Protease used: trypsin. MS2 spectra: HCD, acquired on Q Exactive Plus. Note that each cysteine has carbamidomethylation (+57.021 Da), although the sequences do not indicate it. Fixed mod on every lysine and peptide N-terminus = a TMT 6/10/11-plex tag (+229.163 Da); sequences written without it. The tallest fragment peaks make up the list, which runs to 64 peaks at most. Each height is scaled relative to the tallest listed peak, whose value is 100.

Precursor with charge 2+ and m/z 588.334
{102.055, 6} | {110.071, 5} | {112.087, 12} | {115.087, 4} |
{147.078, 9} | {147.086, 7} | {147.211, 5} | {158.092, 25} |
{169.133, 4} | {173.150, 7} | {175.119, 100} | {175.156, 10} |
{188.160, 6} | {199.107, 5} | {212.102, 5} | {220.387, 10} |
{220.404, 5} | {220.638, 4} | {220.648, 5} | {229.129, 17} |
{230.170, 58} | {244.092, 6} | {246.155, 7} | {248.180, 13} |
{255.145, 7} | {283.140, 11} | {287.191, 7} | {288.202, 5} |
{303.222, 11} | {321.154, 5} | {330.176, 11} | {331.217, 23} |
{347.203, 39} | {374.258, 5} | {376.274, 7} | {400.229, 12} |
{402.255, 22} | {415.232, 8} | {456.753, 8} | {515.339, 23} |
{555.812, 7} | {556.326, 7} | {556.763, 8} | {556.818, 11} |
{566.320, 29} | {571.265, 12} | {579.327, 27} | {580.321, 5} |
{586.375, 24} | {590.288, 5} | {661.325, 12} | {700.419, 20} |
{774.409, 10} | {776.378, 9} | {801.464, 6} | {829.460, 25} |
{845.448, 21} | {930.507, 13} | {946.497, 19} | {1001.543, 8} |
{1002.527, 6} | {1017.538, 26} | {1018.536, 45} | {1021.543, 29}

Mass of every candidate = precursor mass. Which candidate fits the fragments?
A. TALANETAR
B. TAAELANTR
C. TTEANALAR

It's A: TALANETAR.

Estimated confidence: near certain, 99%
Annotation: 102.055 -> immonium E; 112.087 -> immonium R-NH3; 158.092 -> y1-NH3+; 175.119 -> y1+; 229.129 -> y2-NH3+; 230.170 -> intact tag; 244.092 -> internal NE; 246.155 -> y2+; 303.222 -> a1+; 330.176 -> y3-NH3+; 331.217 -> b1+; 347.203 -> y3+; 374.258 -> a2+; 402.255 -> b2+; 515.339 -> b3+; 579.327 -> prec-H2O++; 586.375 -> b4+; 590.288 -> y5+; 661.325 -> y6+; 700.419 -> b5+; 774.409 -> y7+; 801.464 -> a6+; 829.460 -> b6+; 845.448 -> y8+; 930.507 -> b7+; 1001.543 -> b8+